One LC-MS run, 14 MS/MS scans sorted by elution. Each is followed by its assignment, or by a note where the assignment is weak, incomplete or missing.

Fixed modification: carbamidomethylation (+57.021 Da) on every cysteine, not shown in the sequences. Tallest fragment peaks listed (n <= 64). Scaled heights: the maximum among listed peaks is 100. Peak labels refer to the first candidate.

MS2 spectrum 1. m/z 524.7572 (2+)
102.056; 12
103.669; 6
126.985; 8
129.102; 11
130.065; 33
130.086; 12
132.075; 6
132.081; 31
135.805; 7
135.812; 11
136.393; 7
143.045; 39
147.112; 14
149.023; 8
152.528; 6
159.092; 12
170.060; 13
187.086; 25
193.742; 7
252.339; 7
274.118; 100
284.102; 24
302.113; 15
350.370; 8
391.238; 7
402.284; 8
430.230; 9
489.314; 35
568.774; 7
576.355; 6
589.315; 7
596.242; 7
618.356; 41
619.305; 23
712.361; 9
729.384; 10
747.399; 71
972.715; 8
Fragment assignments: 147.112 y1, 402.284 y3, 489.314 y4, 618.356 y5, 747.399 y6, 302.113 b2, 129.102 y1-18, 130.086 y1-17, 729.384 y6-18, 284.102 b2-18, 274.118 a2, 102.056 Imm-E, 159.092 Imm-W
Ranked matches:
- DWEESRVK - 99%
Modified residues: none
Formula: C45H69N13O16
Matched intensity: 55%
Order not fixed by the main ion series: D1-W2, R6-V7

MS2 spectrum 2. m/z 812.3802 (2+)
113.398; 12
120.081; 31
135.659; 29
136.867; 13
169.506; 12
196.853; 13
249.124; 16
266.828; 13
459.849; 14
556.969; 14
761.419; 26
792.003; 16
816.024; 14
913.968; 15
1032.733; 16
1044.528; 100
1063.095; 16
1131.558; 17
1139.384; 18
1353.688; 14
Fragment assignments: 761.419 y6, 1044.528 y9, 1131.558 y10, 249.124 a2, 120.081 Imm-F
Ranked matches:
- FEDTSPADERLSEK - 60%

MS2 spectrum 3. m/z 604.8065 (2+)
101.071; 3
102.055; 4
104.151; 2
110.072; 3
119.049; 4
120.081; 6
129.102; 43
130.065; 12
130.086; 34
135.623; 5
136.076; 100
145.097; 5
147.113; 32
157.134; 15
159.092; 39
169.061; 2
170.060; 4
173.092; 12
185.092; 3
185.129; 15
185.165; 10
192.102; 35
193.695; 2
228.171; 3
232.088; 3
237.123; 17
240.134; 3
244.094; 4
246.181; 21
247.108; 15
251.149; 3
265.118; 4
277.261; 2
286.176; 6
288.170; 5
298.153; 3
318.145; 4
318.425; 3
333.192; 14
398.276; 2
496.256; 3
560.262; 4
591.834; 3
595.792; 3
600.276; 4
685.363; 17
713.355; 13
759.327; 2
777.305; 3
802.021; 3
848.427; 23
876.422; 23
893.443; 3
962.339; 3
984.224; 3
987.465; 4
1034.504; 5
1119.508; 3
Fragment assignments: 147.113 y1, 333.192 y2, 496.256 y3, 600.276 b5, 713.355 b6, 876.422 b7, 129.102 y1-18, 130.086 y1-17, 848.427 y6-18, 169.061 b2-18, 102.055 a1, 685.363 a6, 101.071 Imm-Q, 136.076 Imm-Y, 159.092 Imm-W
Ranked matches:
- EGREQLYWK - 95%
Modified residues: none
Formula: C55H81N15O16
Matched intensity: 57%
Source protein: Glycoprotein-N-acetylgalactosamine 3-beta-galactosyltransferase 1 (C1galt1, Q9JJ06)
Order not fixed by the main ion series: E1-Q5

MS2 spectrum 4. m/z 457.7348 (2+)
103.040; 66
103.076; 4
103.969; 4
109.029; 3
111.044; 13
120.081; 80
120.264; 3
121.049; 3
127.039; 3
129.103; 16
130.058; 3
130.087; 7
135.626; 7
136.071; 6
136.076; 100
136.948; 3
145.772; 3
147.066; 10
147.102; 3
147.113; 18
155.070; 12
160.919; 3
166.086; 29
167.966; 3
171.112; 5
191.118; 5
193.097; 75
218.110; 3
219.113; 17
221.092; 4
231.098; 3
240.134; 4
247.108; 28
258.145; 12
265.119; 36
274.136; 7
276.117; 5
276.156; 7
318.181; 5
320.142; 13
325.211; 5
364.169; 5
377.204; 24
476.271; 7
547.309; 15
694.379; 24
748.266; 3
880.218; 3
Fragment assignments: 147.113 y1, 276.156 y2, 377.204 y3, 476.271 y4, 547.309 y5, 694.379 y6, 221.092 b2, 129.103 y1-18, 130.087 y1-17, 258.145 y2-18, 193.097 a2, 171.112 AV internal, 191.118 FA-28 internal, 219.113 FA internal, 231.098 TE internal, 318.181 FAV internal, 120.081 Imm-F, 136.076 Imm-Y
Ranked matches:
- GYFAVTEK - 99%
Modified residues: none
Formula: C43H63N9O13
Matched intensity: 59%
Source protein: Protein flightless-1 homolog (Flii, Q9JJ28)
Order not fixed by the main ion series: G1-Y2

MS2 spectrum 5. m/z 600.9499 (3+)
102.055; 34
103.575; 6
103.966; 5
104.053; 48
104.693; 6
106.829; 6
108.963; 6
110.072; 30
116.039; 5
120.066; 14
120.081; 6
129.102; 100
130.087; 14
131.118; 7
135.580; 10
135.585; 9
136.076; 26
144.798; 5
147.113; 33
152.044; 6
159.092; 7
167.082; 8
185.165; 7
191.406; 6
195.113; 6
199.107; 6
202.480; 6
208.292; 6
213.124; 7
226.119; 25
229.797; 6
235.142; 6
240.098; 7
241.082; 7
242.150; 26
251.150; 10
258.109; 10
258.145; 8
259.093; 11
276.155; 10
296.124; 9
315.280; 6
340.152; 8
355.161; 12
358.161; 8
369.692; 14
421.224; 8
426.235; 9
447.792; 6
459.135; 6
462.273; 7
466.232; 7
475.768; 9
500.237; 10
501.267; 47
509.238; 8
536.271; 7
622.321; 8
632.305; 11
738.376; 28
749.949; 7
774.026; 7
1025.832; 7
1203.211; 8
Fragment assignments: 147.113 y1, 276.155 y2, 501.267 y4, 632.305 y5, 242.150 b2, 500.237 b4, 129.102 y1-18, 130.087 y1-17, 258.145 y2-18, 340.152 EEV-18 internal, 355.161 PQE internal, 358.161 EEV internal, 102.055 Imm-E, 104.053 Imm-M
Ranked matches:
- LQEEVPSEEQMPQEK - 90%
Modified residues: none
Formula: C75H121N19O30S
Matched intensity: 45%
Source protein: Golgi membrane protein 1 (Golm1, Q91XA2)
Order not fixed by the main ion series: L1-Q2, V5-Q10, P12-Q13

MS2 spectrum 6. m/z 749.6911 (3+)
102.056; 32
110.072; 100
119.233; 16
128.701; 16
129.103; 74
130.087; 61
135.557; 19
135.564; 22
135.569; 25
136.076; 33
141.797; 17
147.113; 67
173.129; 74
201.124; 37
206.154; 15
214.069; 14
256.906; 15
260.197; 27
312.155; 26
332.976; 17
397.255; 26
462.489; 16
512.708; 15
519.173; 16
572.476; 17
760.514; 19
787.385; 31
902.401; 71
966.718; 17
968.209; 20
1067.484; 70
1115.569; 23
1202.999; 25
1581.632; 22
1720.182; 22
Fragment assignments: 147.113 y1, 260.197 y2, 397.255 y3, 787.385 y6, 902.401 y7, 1067.484 y18(2+), 201.124 b2, 1115.569 b10, 129.103 y1-18, 130.087 y1-17, 312.155 b3-18, 173.129 a2, 102.056 Imm-E, 110.072 Imm-H
Ranked matches:
- LSEVERSLSNTEDECTHLK - 90%
Modified residues: only the fixed ones
Formula: C91H151N27O37S
Matched intensity: 64%
Source protein: Sarcolemmal membrane-associated protein (Slmap, Q3URD3)
Order not fixed by the main ion series: E3-N10, T11-E12, E14-T16

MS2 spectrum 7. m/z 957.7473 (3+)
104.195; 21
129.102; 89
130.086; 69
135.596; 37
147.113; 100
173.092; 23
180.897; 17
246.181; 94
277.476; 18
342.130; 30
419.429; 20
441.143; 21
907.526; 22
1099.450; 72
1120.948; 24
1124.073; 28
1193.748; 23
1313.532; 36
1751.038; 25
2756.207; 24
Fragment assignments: 147.113 y1, 246.181 y2, 1313.532 b11, 1099.450 b18(2+), 129.102 y1-18, 130.086 y1-17, 173.092 a2, 342.130 PED internal
Ranked matches:
- EAADGYQRCMMAQYNRHDSPEDVK - 60%

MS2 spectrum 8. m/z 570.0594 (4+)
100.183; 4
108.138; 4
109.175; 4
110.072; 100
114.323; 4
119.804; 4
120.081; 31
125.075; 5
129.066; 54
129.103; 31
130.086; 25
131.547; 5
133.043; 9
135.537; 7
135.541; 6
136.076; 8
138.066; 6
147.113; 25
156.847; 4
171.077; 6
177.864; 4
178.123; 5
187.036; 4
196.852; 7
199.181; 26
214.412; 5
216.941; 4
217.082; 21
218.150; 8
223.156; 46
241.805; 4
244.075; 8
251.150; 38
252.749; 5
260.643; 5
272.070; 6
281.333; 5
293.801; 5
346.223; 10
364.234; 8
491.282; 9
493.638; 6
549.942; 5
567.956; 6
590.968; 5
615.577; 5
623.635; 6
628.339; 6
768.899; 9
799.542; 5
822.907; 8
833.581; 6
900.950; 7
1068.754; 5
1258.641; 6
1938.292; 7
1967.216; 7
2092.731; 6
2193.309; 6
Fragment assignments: 147.113 y1, 218.150 y2, 491.282 y5, 628.339 y6, 822.907 y16(2+), 900.950 y18(2+), 251.150 b2, 364.234 b3, 768.899 b15(2+), 129.103 y1-18, 130.086 y1-17, 346.223 b3-18, 223.156 a2, 129.066 GA internal, 110.072 Imm-H, 133.043 Imm-C(cam)
Ranked matches:
- HLIIGVSSDRGLCGAIHSSVAK - 90%
Modified residues: only the fixed ones
Formula: C97H165N31O30S
Matched intensity: 57%
Source protein: ATP synthase F(1) complex subunit gamma, mitochondrial (Atp5f1c, Q91VR2)
Order not fixed by the main ion series: H1-L2, G5-V6, S7-A15, S18-V20

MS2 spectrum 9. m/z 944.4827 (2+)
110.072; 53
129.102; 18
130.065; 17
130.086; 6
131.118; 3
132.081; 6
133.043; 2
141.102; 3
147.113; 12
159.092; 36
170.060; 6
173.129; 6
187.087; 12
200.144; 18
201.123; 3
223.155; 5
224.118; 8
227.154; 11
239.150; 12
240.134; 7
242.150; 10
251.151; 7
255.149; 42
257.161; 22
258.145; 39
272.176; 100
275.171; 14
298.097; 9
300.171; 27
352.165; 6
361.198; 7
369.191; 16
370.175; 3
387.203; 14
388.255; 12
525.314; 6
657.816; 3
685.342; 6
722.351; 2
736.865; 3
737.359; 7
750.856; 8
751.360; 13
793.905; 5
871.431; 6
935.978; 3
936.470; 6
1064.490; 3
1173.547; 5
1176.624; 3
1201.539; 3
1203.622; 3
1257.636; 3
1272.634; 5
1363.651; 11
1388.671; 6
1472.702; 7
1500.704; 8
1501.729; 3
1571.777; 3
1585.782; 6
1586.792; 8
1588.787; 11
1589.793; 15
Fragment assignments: 147.113 y1, 275.171 y2, 388.255 y3, 525.314 y4, 685.342 y5, 1257.636 y10, 1388.671 y11, 1588.787 y13, 300.171 b2, 387.203 b3, 1203.622 b10, 1363.651 b11, 1500.704 b12, 750.856 b12(2+), 129.102 y1-18, 130.086 y1-17, 257.161 y2-18, 258.145 y2-17, 1571.777 y13-17, 369.191 b3-18, 272.176 a2, 935.978 precursor-17(2+), 173.129 IS-28 internal, 201.123 IS internal, 223.155 HL-28 internal, 242.150 LQ internal, 251.151 HL internal, 298.097 CH internal, 110.072 Imm-H, 133.043 Imm-C(cam), 159.092 Imm-W, 751.360 b12(2+)+i, 1589.793 y13+i
Ranked matches:
- WISIMTERSVCHLQK - 99%
Modified residues: only the fixed ones
Formula: C82H134N24O23S2
Matched intensity: 69%
Source protein: Annexin A2 (Anxa2, P07356)
Order not fixed by the main ion series: W1-I2, T6-V10

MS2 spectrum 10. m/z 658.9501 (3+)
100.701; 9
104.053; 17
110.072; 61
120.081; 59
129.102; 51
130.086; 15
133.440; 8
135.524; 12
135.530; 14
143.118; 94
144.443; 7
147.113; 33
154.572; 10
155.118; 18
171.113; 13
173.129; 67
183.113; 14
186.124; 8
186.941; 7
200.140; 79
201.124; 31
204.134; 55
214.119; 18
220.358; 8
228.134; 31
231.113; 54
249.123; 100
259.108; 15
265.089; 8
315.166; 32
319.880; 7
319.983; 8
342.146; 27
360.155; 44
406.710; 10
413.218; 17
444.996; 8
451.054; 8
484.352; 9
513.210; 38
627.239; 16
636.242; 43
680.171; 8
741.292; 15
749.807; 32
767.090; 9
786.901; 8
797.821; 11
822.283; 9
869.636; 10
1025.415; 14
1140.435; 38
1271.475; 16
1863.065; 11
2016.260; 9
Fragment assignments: 147.113 y1, 204.134 y2, 1025.415 y8, 513.210 y8(2+), 1140.435 y9, 1271.475 y10, 636.242 y10(2+), 749.807 y12(2+), 129.102 y1-18, 130.086 y1-17, 186.124 y2-18, 627.239 y10-18(2+), 741.292 y12-17(2+), 259.108 b2-18, 360.155 b3-18, 249.123 a2, 315.166 TVN internal, 104.053 Imm-M, 120.081 Imm-F
Ranked matches:
- EFTVNIMDTCERCDGK - 90%
Modified residues: only the fixed ones
Formula: C79H127N23O30S3
Matched intensity: 47%
Source protein: DnaJ homolog subfamily A member 3, mitochondrial (Dnaja3, Q99M87)
Order not fixed by the main ion series: E1-V4, N5-I6, T9-D14

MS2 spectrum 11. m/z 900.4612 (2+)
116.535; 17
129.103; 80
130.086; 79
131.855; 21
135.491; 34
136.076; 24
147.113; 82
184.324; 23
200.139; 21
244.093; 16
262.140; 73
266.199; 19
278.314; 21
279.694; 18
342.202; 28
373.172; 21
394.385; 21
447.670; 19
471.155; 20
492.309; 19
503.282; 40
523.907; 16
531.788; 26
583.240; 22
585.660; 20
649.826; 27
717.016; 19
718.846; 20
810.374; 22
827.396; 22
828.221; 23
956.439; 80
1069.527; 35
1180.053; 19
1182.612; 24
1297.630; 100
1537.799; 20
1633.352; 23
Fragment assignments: 147.113 y1, 262.140 y2, 503.282 y4, 827.396 b7, 956.439 b8, 1069.527 b9, 1182.612 b10, 1297.630 b11, 129.103 y1-18, 130.086 y1-17, 373.172 y3-17, 810.374 b7-17, 200.139 a2, 244.093 QD internal, 342.202 LLD internal
Ranked matches:
- NLQRAEDELLDLQDK - 99%
Modified residues: none
Formula: C75H126N22O29
Matched intensity: 59%
Source protein: Leucine zipper protein 1 (Luzp1, Q8R4U7)
Order not fixed by the main ion series: N1-D7, L12-Q13

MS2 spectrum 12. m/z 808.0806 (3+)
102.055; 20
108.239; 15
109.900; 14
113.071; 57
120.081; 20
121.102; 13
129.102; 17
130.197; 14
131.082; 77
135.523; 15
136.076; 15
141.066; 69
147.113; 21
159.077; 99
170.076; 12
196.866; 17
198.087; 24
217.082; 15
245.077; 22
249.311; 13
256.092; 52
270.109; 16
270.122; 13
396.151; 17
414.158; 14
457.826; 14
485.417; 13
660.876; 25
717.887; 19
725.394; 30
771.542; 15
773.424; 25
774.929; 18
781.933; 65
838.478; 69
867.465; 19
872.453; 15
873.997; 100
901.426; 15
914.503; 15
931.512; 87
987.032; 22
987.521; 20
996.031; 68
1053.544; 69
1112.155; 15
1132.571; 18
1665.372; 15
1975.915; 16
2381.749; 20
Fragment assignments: 147.113 y1, 660.876 y11(2+), 725.394 y12(2+), 781.933 y13(2+), 838.478 y14(2+), 873.997 y15(2+), 931.512 y16(2+), 996.031 y17(2+), 1053.544 y18(2+), 1132.571 y20(2+), 159.077 b2, 129.102 y1-18, 773.424 y13-17(2+), 987.032 y17-18(2+), 987.521 y17-17(2+), 141.066 b2-18, 198.087 b3-18, 414.158 b5-18, 131.082 a2, 217.082 TD internal, 245.077 DE internal, 102.055 Imm-E
Ranked matches:
- GTGTDEDALIEILTTRSSRQMK - 90%
Modified residues: none
Formula: C99H172N30O38S
Matched intensity: 65%
Source protein: Annexin A3 (Anxa3, O35639)
Order not fixed by the main ion series: G1-T2, G3-T4, I12-M21

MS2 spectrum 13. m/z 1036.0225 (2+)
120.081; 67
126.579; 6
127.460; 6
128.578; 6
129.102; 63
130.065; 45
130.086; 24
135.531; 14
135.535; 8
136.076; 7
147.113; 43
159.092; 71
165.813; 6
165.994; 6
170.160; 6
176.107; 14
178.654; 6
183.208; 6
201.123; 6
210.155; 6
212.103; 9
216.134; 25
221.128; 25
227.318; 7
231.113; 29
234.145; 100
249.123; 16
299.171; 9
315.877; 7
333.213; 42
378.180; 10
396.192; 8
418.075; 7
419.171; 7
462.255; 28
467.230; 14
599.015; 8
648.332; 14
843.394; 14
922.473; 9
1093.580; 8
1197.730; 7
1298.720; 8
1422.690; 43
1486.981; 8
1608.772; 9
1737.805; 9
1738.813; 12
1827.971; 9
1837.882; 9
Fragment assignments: 147.113 y1, 234.145 y2, 333.213 y3, 462.255 y4, 648.332 y5, 249.123 b2, 396.192 b3, 467.230 b4, 922.473 b8, 1422.690 b13, 1608.772 b14, 1737.805 b15, 129.102 y1-18, 130.086 y1-17, 216.134 y2-18, 231.113 b2-18, 378.180 b3-18, 221.128 a2, 299.171 GLQ internal, 120.081 Imm-F, 159.092 Imm-W, 1738.813 b15+i
Ranked matches:
- FTFALGREGLQSDWEVSK isolated at M+1 - 90%
Modified residues: none
Formula: C94H140N24O29
Matched intensity: 72%
Order not fixed by the main ion series: F1-T2, L5-E8, G9-D13

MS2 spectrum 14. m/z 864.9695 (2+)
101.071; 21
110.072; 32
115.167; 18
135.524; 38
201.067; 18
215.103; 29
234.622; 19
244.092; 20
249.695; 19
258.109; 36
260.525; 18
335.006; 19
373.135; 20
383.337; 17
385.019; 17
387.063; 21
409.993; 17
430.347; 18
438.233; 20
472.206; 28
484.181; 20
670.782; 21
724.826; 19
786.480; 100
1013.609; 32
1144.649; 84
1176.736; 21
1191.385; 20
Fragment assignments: 786.480 y6, 1013.609 y8, 1144.649 y9, 215.103 b2, 472.206 b4, 373.135 DQE internal, 101.071 Imm-Q
Ranked matches:
- VDQEIMNIIQERLK - 90%
Modified residues: none
Formula: C74H129N21O24S
Matched intensity: 41%
Source protein: NADH dehydrogenase [ubiquinone] 1 beta subcomplex subunit 10 (Ndufb10, Q9DCS9)
Order not fixed by the main ion series: V1-D2, Q3-E4, N7-I8, I9-K14

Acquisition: Sample: Mus musculus. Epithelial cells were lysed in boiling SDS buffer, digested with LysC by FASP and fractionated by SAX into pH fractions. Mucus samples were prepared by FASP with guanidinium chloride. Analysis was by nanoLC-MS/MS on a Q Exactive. Recorded for this sample: fraction: SAX fraction pH 3. Note that fragmentation was by HCD.